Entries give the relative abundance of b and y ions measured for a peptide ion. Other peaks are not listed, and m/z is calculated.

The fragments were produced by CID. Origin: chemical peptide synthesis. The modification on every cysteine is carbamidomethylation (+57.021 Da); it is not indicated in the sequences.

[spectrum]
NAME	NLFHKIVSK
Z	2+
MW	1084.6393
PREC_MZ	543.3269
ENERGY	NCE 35
m/z|height|ion
228.134|15|b2
234.145|20|y2
256.634|1|b4 2+
333.213|16|y3
356.229|7|y6 2+
375.203|29|b3
377.224|3|b6 2+
426.758|7|b7 2+
429.763|100|y7 2+
446.297|18|y4
470.274|5|b8 2+
486.305|27|y8 2+
512.262|22|b4
574.392|24|y5
640.357|13|b5
711.451|73|y6
753.441|20|b6
852.509|41|b7
858.520|91|y7
939.541|13|b8
971.604|1|y8

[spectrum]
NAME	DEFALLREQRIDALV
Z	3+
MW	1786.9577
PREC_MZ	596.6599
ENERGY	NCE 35
m/z|height|ion
231.170|1|y2
245.077|5|b2
302.207|1|y3
392.145|2|b3
407.743|1|y7 2+
417.234|1|y4
423.229|1|b7 2+
463.182|2|b4
472.264|1|y8 2+
487.751|1|b8 2+
530.318|1|y5
550.315|3|y9 2+
551.780|2|b9 2+
576.266|2|b5
606.857|6|y10 2+
629.831|1|b10 2+
663.399|5|y11 2+
686.373|3|b11 2+
686.420|3|y6
689.350|1|b6
698.917|8|y12 2+
743.886|4|b12 2+
772.451|22|y13 2+
779.405|25|b13 2+
814.478|1|y7
835.947|100|b14 2+
845.452|1|b7
943.521|1|y8
974.494|1|b8
1102.553|1|b9

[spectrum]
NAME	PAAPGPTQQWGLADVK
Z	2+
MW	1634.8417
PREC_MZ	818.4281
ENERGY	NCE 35
m/z|height|ion
240.134|1|b3
246.181|2|y2
337.187|1|b4
361.208|1|y3
394.208|1|b5
432.245|1|y4
491.261|1|b6
545.329|1|y5
573.301|1|y10 2+
592.309|1|b7
602.351|3|y6
621.828|1|y11 2+
650.338|2|y12 2+
698.865|100|y13 2+
720.367|1|b8
734.383|24|y14 2+
769.902|1|y15 2+
788.430|2|y7
848.426|1|b9
916.489|1|y8
1034.505|2|b10
1044.547|1|y9
1091.527|1|b11
1145.595|1|y10
1204.611|1|b12
1242.648|3|y11
1275.648|2|b13
1299.669|2|y12
1390.675|7|b14
1396.722|8|y13
1489.743|1|b15

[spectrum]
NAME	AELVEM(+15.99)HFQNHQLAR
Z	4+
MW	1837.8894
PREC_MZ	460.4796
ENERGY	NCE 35
m/z|height|ion
175.119|1|y1
180.124|1|y3 2+
201.087|6|b2
208.791|1|y5 3+
244.153|1|y4 2+
246.156|1|y2
312.682|1|y5 2+
314.171|2|b3
338.514|1|y8 3+
359.240|1|y3
369.704|1|y6 2+
384.200|1|y9 3+
413.239|1|b4
433.212|3|y10 3+
433.733|3|y7 2+
451.540|8|b11 3+
476.226|4|y11 3+
487.226|1|b8 2+
487.299|1|y4
494.226|1|b12 3+
507.267|1|y8 2+
509.249|21|y12 3+
531.921|1|b13 3+
542.282|2|b5
546.944|100|y13 3+
555.600|1|b14 3+
575.797|1|y9 2+
589.958|3|y14 3+
608.277|1|b10 2+
624.358|1|y5
649.315|1|y10 2+
676.806|1|b11 2+
689.317|1|b6
713.836|2|y11 2+
738.401|1|y6
740.836|1|b12 2+
763.370|1|y12 2+
866.459|1|y7
973.445|1|b8
1101.503|1|b9
1215.546|1|b10

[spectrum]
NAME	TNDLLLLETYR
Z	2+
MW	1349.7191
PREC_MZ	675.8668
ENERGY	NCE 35
m/z|height|ion
216.098|4|b2
331.125|19|b3
338.182|14|y2
341.182|1|y5 2+
397.724|1|y6 2+
439.230|36|y3
444.209|17|b4
454.266|1|y7 2+
557.293|34|b5
568.273|77|y4
568.322|77|y9 2+
625.343|4|y10 2+
670.377|1|b6
681.357|43|y5
783.461|30|b7
794.441|100|y6
907.525|54|y7
912.504|14|b8
1013.551|10|b9
1020.609|11|y8
1135.636|18|y9
1176.615|2|b10
1249.679|1|y10

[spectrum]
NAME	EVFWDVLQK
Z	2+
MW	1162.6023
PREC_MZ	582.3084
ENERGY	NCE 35
m/z|height|ion
229.118|9|b2
244.166|1|y4 2+
275.171|7|y2
376.187|5|b3
388.255|22|y3
394.719|6|y6 2+
468.253|72|y7 2+
487.324|17|y4
562.266|4|b4
602.351|100|y5
677.293|2|b5
776.361|4|b6
788.430|58|y6
889.445|4|b7
935.499|51|y7
1017.504|6|b8
1034.567|1|y8

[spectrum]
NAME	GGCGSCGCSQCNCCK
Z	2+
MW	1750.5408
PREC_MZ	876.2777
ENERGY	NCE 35
m/z|height|ion
275.081|4|b3
307.143|12|y2
332.102|2|b4
419.134|7|b5
467.174|31|y3
478.673|1|y7 2+
579.165|10|b6
581.217|46|y4
587.199|3|y9 2+
636.186|5|b7
667.214|11|y10 2+
710.730|12|y11 2+
739.241|38|y12 2+
741.248|95|y5
796.217|21|b8
819.256|52|y13 2+
847.767|9|y14 2+
869.306|9|y6
883.249|1|b9
956.338|94|y7
1011.308|22|b10
1116.369|32|y8
1171.338|17|b11
1173.390|100|y9
1285.381|13|b12
1333.421|55|y10
1420.453|14|y11
1445.412|10|b13
1477.474|20|y12
1605.443|7|b14

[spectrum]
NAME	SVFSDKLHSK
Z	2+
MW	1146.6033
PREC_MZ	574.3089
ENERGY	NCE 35
m/z|height|ion
187.108|6|b2
234.145|7|y2
334.176|5|b3
364.208|2|y6 2+
371.204|8|y3
389.211|1|b7 2+
407.725|5|y7 2+
421.208|2|b4
457.740|7|b8 2+
481.259|100|y8 2+
484.288|10|y4
501.256|8|b9 2+
536.235|8|b5
612.383|14|y5
664.330|2|b6
727.410|10|y6
777.414|6|b7
814.442|17|y7
914.473|15|b8
961.510|27|y8
1001.505|8|b9
1060.579|1|y9

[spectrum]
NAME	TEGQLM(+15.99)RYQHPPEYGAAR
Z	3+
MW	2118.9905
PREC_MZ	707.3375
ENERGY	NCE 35
m/z|height|ion
231.098|2|b2
246.156|1|y2
269.143|1|y5 2+
288.119|1|b3
317.193|1|y3
333.664|1|y6 2+
374.215|3|y4
382.190|11|y7 2+
416.178|2|b4
430.717|100|y8 2+
498.234|2|b8 2+
499.246|7|y9 2+
529.262|3|b5
537.278|12|y5
562.264|3|b9 2+
563.275|2|y10 2+
630.793|43|b10 2+
666.321|9|y6
676.297|6|b6
679.320|12|b11 2+
722.858|2|y12 2+
727.846|1|b12 2+
763.373|32|y7
792.367|6|b13 2+
796.375|6|y13 2+
832.398|2|b7
852.917|6|y14 2+
860.426|64|y8
873.899|1|b14 2+
902.410|1|b15 2+
916.947|2|y15 2+
937.928|4|b16 2+
945.457|15|y16 2+
973.447|5|b17 2+
995.461|3|b8
997.485|6|y9
1009.979|1|y17 2+
1123.520|11|b9
1125.544|5|y10
1260.579|30|b10

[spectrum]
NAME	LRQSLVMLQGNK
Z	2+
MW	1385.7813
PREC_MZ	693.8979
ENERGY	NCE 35
m/z|height|ion
261.156|6|y2
270.192|7|b2
318.177|22|y3
349.221|1|b6 2+
395.218|1|y7 2+
398.251|4|b3
446.236|82|y4
471.284|3|b8 2+
485.283|3|b4
495.276|2|y9 2+
535.313|2|b9 2+
559.305|24|y10 2+
559.320|24|y5
563.824|5|b10 2+
598.367|33|b5
620.845|6|b11 2+
690.360|1|y6
697.436|11|b6
789.429|14|y7
828.476|60|b7
902.513|5|y8
941.560|100|b8
989.545|10|y9
1069.619|62|b9
1117.603|10|y10
1126.640|16|b10
1240.683|21|b11
1273.704|1|y11

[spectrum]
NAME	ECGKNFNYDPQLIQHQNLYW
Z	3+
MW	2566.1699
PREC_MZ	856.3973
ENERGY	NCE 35
m/z|height|ion
290.081|1|b2
295.124|1|b5 2+
347.102|1|b3
368.160|12|y2
475.197|1|b4
481.245|1|y3
494.735|1|y7 2+
507.211|1|b8 2+
551.277|1|y8 2+
564.724|1|b9 2+
589.240|1|b5
595.287|1|y4
613.251|1|b10 2+
677.280|1|b11 2+
720.375|7|y11 2+
723.346|1|y5
736.308|1|b6
777.889|1|y12 2+
790.364|5|b13 2+
859.420|1|y13 2+
860.405|1|y6
916.442|1|y14 2+
922.923|1|b15 2+
986.952|4|b16 2+
988.464|4|y7
989.976|2|y15 2+
1013.415|1|b8
1043.974|13|b17 2+
1046.997|1|y16 2+
1100.516|90|b18 2+
1101.548|26|y8
1111.045|2|y17 2+
1128.442|6|b9
1139.556|3|y18 2+
1182.047|100|b19 2+
1214.632|1|y9
1219.571|1|y19 2+
1225.494|1|b10
1342.690|1|y10
1353.553|1|b11
1439.743|1|y11
1466.637|1|b12
1554.770|1|y12
1579.721|1|b13
1707.780|1|b14
1717.833|1|y13
1844.839|1|b15

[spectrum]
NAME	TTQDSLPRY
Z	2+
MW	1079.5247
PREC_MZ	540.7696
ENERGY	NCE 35
m/z|height|ion
182.081|2|y1
203.103|10|b2
274.663|1|y4 2+
318.179|1|y5 2+
331.161|3|b3
338.182|4|y2
375.693|1|y6 2+
435.235|100|y3
439.722|78|y7 2+
446.188|12|b4
450.233|13|b8 2+
490.246|9|y8 2+
533.220|6|b5
548.319|18|y4
635.351|23|y5
646.304|21|b6
743.357|1|b7
750.378|35|y6
878.437|34|y7
899.458|4|b8
979.484|1|y8